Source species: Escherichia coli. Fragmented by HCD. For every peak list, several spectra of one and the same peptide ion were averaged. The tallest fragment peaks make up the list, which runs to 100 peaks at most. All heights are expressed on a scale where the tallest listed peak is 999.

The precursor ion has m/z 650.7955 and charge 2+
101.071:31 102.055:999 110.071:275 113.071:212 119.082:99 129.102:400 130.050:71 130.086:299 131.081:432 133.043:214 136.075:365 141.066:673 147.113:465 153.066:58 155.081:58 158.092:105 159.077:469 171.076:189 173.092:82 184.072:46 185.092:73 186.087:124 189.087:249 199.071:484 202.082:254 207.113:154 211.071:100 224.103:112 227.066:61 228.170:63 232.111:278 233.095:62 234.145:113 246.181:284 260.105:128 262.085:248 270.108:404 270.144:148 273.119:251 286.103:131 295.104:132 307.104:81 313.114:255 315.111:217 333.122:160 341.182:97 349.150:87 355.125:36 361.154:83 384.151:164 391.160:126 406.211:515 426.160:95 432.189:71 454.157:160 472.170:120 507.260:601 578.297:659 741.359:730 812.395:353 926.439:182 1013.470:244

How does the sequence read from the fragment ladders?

Precursor m/z 650.7955, charge 2+, neutral mass 1299.576 Da.

For the y series, read from the C-terminus and start from water plus a proton (19.018):
y1 147.113: +128.095 = K
y2 246.181: +99.068 = V
y ion 406.211: +160.030 = a gap that fits C + G (order open)
y ion 507.260: +101.049 = T
y ion 578.297: +71.037 = A
y ion 741.359: +163.062 = Y
y ion 812.395: +71.036 = A
y ion 926.439: +114.044 = N
y ion 1013.470: +87.031 = S
Last y -> MH+ (whole peptide): 287.11 = a gap that fits T + W (order open)

So far the sequence reads {287.11}SNAYAT{160.030}VK, with masses in place of the unread parts.

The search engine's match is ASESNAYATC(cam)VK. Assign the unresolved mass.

ASE accounts for the 287.11 gap (calc. 287.112).
C(cam) accounts for the 160.030 gap (calc. 160.031).
Calculated mass 1299.577 Da; observed 1299.576 Da.

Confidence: confident, 99%
Fragment matches:
imm E: 102.06
y6: 741.36
b2-H2O: 141.07
y5: 578.30
y4: 507.26
y3: 406.21
b2: 159.08
y1: 147.11
a2: 131.08
b3-H2O: 270.11
y1-H2O: 129.10
imm Y: 136.08
y7: 812.40
y1-NH3: 130.09
y2: 246.18
internal-C(cam)V-CO: 232.11
internal-SN: 202.08
internal-SNA: 273.12
internal-TC(cam): 262.09
y9: 1013.47
internal-ATC(cam)-H2O: 315.11
imm C(cam): 133.04
y8: 926.44
internal-ATC(cam): 333.12
internal-C(cam)V: 260.11
internal-NA: 186.09
b5-NH3: 472.17
internal-NA-CO: 158.09
internal-NAY: 349.15
internal-TC(cam)V: 361.15
internal-AT: 173.09
internal-ATC(cam)V: 432.19
y2-H2O: 228.17
internal-AT-H2O: 155.08
internal-SN-H2O: 184.07